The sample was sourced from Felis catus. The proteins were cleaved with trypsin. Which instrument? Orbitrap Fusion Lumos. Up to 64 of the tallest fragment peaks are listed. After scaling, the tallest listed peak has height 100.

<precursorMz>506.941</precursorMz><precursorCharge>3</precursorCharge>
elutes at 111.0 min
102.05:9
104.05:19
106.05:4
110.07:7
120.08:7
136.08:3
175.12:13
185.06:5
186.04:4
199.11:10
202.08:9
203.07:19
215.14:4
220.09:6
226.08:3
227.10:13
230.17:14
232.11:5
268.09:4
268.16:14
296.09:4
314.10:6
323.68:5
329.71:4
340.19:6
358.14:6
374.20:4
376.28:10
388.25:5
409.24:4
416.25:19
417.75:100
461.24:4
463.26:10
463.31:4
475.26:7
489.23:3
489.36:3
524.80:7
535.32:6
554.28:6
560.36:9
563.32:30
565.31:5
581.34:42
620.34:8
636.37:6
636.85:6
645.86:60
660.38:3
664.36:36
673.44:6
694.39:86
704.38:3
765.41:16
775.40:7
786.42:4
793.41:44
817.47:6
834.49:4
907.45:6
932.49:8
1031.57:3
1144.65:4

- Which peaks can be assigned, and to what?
  y1 +R = 175.12 | y4 +QYV = 565.31 | y6 +LR = 834.49 | y6++ = 417.75 | y7++ +D = 475.26 | y8++ +V = 524.80 | y9++ +L = 581.34 | y10++ +E = 645.86 | y11++ +P = 694.39 | y11+++ = 463.26 | b3 +MPE = 358.14 | y5-NH3 = 704.38 | y6-NH3 = 817.47 | y6-NH3++ = 409.24 | y7-NH3 = 932.49 | y8-NH3 = 1031.57 | y9-NH3 = 1144.65 | y10-H2O++ = 636.85 | int. PE-CO = 199.11 | int. PE = 227.10 | int. PEL = 340.19 | int. PELVD = 554.28 | imm(E) = 102.05 | imm(M) = 104.05 | imm(Y) = 136.08

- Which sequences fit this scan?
  MPELVDLRQYVR
Probability correct: 99%